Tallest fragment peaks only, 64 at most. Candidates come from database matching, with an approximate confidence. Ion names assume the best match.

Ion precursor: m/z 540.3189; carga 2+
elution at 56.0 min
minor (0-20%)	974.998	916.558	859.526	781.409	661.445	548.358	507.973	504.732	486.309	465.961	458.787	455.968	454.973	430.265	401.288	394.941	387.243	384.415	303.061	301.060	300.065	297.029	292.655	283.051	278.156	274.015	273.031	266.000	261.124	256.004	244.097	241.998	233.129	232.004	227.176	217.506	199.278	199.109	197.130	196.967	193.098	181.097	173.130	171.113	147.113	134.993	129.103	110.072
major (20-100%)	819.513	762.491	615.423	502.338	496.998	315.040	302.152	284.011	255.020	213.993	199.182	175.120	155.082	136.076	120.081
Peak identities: 120.081 immonium F | 136.076 immonium Y | 175.120 y1 | 233.129 a2 | 261.124 b2 | 302.152 int PGF | 401.288 y3 | 458.787 y8²⁺ | 502.338 y4 | 615.423 y5 | 762.491 y6 | 819.513 y7 | 916.558 y8
Best hit: YPGFLTILR - 99%
PTMs: none | Formula: C53H82N12O12 | Theoretical neutral mass: 1078.6175 Da | Matched intensity: 41% | Cleavages seen: 7 of 8 | Measured neutral mass: 1078.623 Da | Order taken from the database: none

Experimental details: Organism(s): Homo sapiens. Ions fragmented via HCD.